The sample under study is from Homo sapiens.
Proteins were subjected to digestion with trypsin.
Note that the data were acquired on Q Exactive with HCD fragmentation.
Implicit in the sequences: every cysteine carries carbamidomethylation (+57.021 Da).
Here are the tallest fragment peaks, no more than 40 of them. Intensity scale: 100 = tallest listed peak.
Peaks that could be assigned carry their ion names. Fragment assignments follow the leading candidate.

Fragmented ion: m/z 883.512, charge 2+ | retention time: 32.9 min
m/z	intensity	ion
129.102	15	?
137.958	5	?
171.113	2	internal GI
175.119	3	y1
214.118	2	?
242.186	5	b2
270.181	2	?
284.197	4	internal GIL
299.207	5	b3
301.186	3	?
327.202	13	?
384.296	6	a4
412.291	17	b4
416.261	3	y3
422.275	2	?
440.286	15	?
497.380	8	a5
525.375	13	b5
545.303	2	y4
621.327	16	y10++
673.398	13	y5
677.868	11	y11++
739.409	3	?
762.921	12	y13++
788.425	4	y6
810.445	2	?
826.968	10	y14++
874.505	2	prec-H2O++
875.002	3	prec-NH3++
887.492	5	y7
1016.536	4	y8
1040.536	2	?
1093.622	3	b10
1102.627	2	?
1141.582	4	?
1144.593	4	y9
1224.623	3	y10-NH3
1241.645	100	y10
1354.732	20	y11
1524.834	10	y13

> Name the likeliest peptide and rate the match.
1) IKGILPQEVDKEIQR, high, 99%
Likely co-fragmented peptide: GSLGPTLTTEAPAAAQPGK, 2+, precursor 883.97. Ions: y3 301.186, y8 739.409, y9 810.445, y11 1040.536, y12 1141.582